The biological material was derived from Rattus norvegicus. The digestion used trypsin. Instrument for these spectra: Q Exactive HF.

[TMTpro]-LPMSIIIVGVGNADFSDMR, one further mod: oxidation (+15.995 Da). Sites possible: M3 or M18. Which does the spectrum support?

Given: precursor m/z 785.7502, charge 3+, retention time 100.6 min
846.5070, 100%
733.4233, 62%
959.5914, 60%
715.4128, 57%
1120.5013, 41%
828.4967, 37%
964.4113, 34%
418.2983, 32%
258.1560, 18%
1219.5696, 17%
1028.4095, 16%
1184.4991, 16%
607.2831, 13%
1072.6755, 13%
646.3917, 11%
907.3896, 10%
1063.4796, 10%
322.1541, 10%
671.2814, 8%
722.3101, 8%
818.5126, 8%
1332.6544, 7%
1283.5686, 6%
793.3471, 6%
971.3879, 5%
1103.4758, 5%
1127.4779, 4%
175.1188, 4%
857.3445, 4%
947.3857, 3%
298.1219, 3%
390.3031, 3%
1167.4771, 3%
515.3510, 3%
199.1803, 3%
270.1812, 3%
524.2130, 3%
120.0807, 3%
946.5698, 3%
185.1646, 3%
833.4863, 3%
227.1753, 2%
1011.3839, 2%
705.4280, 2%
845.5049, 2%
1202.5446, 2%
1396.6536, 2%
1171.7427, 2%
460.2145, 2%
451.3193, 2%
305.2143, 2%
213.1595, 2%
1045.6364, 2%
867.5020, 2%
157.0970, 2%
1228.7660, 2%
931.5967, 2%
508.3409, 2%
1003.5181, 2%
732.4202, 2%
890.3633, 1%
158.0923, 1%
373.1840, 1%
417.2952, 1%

The site that agrees with b4 at 733.4233, b5 at 846.5070 and b6 at 959.5914 is M18 and not M3. The modified site is M18, giving [TMTpro]-LPMSIIIVGVGNADFSDM[Oxidation]R.

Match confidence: 99%
Explained peaks:
y1	175.1188
y2	322.1541
y4	524.2130
y5	671.2814
y7	857.3445
y8	971.3879
y9	1028.4095
y10	1127.4779
y11	1184.4991
y12	1283.5686
y13	1396.6536
b1	418.2983
b2	515.3510
b3	646.3917
b4	733.4233
b5	846.5070
b6	959.5914
b7	1072.6755
b8	1171.7427
b9	1228.7660
y1-NH3	158.0923
y2-CH4SO	258.1560
y3-CH4SO	373.1840
y4-CH4SO	460.2145
y5-CH4SO	607.2831
y6-CH4SO	722.3101
y7-CH4SO	793.3471
y8-CH4SO	907.3896
y9-CH4SO	964.4113
y9-NH3	1011.3839
y10-CH4SO	1063.4796
y11-CH4SO	1120.5013
y11-NH3	1167.4771
y12-CH4SO	1219.5696
y13-CH4SO	1332.6544
b4-H2O	715.4128
b5-H2O	828.4967
a1	390.3031
a4	705.4280
a5	818.5126
a6	931.5967
internal VG	157.0970
internal IV-CO	185.1646
internal II-CO	199.1803
internal IV	213.1595
internal II	227.1753
internal IVG	270.1812
Imm-F	120.0807
tag ion	305.2143